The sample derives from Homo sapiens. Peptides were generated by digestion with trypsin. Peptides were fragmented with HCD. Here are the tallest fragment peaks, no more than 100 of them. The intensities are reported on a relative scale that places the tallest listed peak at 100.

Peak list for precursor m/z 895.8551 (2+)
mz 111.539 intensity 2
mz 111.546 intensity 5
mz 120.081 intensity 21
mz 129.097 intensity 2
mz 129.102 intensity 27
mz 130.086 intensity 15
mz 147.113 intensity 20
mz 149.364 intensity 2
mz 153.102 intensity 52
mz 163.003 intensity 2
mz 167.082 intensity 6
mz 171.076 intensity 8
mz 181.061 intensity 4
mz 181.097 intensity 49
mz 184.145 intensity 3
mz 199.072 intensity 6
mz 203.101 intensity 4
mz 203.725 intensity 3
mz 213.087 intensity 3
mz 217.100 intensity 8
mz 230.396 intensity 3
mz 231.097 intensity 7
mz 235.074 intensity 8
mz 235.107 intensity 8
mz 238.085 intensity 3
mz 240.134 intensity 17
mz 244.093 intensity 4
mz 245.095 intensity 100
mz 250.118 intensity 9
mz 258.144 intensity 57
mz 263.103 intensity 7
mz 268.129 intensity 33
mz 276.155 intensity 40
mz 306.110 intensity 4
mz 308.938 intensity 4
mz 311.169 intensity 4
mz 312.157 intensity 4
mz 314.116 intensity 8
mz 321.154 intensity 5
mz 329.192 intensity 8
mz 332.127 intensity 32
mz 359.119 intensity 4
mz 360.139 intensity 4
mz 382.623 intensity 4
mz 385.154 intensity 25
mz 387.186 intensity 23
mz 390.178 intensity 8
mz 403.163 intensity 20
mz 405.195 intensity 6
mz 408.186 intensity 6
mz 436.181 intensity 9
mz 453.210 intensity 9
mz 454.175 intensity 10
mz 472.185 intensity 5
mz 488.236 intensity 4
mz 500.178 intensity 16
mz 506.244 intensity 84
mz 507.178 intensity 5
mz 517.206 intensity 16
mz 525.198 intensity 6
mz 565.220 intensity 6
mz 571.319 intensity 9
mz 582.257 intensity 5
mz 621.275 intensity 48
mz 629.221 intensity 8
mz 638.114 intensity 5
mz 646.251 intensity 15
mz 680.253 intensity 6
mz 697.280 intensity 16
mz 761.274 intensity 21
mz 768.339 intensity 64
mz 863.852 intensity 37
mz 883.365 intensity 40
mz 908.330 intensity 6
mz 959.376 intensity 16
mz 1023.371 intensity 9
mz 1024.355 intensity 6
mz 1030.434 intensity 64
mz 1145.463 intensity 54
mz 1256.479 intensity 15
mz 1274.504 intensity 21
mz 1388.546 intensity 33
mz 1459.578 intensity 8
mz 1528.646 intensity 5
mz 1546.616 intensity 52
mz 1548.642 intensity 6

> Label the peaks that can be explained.
147.113 → y1 +K
276.155 → y2 +E
405.195 → y3 +E
506.244 → y4 +T
621.275 → y5 +D
768.339 → y6 +F
883.365 → y7 +D
1030.434 → y8 +F
1145.463 → y9 +D
1274.504 → y10 +E
1388.546 → y11 +N
1459.578 → y12 +A
1546.616 → y13 +S
245.095 → b2 +PM[Oxidation]
332.127 → b3 +S
403.163 → b4 +A
517.206 → b5 +N
646.251 → b6 +E
761.274 → b7 +D
1023.371 → b9 +FD
129.102 → y1-H2O
130.086 → y1-NH3
258.144 → y2-H2O
387.186 → y3-H2O
488.236 → y4-H2O
181.097 → b2-CH4SO
268.129 → b3-CH4SO
314.116 → b3-H2O
385.154 → b4-H2O
453.210 → b5-CH4SO
500.178 → b5-NH3
629.221 → b6-NH3
697.280 → b7-CH4SO
959.376 → b9-CH4SO
217.100 → a2
863.852 → prec-CH4SO++
203.101 → TE-CO internal
213.087 → TE-H2O internal
231.097 → TE internal
235.074 → M[Oxidation]S internal
235.107 → DF-CO internal
244.093 → NE internal
263.103 → DF internal
306.110 → M[Oxidation]SA internal
359.119 → NED internal
360.139 → TEE internal
525.198 → DFDF internal
120.081 → immonium F

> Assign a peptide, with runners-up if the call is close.
PM[Oxidation]SANEDFDFDTEEK 99%